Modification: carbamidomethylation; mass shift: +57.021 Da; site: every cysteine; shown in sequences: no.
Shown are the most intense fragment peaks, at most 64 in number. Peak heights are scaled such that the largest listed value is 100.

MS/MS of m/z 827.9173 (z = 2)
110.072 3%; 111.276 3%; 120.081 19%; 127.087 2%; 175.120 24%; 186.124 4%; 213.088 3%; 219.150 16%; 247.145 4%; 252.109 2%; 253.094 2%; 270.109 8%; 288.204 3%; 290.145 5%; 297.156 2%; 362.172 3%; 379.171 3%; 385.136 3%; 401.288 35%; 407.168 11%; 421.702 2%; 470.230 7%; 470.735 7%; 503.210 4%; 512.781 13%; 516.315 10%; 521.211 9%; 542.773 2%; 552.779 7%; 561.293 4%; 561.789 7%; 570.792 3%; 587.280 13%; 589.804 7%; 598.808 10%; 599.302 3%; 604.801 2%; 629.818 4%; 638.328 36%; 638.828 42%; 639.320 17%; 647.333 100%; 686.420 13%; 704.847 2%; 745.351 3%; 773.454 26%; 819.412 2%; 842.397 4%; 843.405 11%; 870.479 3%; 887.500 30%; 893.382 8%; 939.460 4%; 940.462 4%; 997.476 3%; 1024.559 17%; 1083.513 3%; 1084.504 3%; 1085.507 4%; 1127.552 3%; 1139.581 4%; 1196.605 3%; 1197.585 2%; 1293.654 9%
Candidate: FVDPGN[+0.9840]HNSGIDLLR, 99%
Molecular formula: C72H111N21O24; Monoisotopic mass: 1653.8111 Da; Mass error: +5.4 ppm; Share of listed intensity explained: 76%; Bond coverage: 12 of 14; Source protein: Claudin domain-containing protein 1 (CLDND1, Q9NY35); Observed mass: 1653.820 Da
Peak identities:
110.072 3% <immonium H>; 111.276 3% <unknown>; 120.081 19% <immonium F>; 127.087 2% <unknown>; 175.120 24% <y1>; 186.124 4% <unknown>; 213.088 3% <int(DP)>; 219.150 16% <a2>; 247.145 4% <b2>; 252.109 2% <int(HN)>; 253.094 2% <int(N[+0.9840]H)>; 270.109 8% <int(DPG)>; 288.204 3% <y2>; 290.145 5% <unknown>; 297.156 2% <unknown>; 362.172 3% <b3>; 379.171 3% <unknown>; 385.136 3% <int(DPGN[+0.9840])>; 401.288 35% <y3>; 407.168 11% <int(PGN[+0.9840]H)>; 421.702 2% <unknown>; 470.230 7% <unknown>; 470.735 7% <unknown>; 503.210 4% <unknown>; 512.781 13% <y9²⁺>; 516.315 10% <y4>; 521.211 9% <int(PGN[+0.9840]HN)>; 542.773 2% <unknown>; 552.779 7% <unknown>; 561.293 4% <y10-H2O²⁺>; 561.789 7% <unknown>; 570.792 3% <unknown>; 587.280 13% <unknown>; 589.804 7% <y11-H2O²⁺>; 598.808 10% <y11²⁺>; 599.302 3% <unknown>; 604.801 2% <unknown>; 629.818 4% <unknown>; 638.328 36% <y12-H2O²⁺>; 638.828 42% <y12-H2O²⁺+i>; 639.320 17% <unknown>; 647.333 100% <y12²⁺>; 686.420 13% <y6>; 704.847 2% <y13²⁺>; 745.351 3% <unknown>; 773.454 26% <y7>; 819.412 2% <unknown>; 842.397 4% <unknown>; 843.405 11% <unknown>; 870.479 3% <y8-NH3>; 887.500 30% <y8>; 893.382 8% <unknown>; 939.460 4% <unknown>; 940.462 4% <unknown>; 997.476 3% <unknown>; 1024.559 17% <y9>; 1083.513 3% <unknown>; 1084.504 3% <unknown>; 1085.507 4% <unknown>; 1127.552 3% <unknown>; 1139.581 4% <y10>; 1196.605 3% <y11>; 1197.585 2% <unknown>; 1293.654 9% <y12>

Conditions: The sample was obtained from Homo sapiens. Proteins were proteolysed with trypsin. Fragmentation technique: HCD.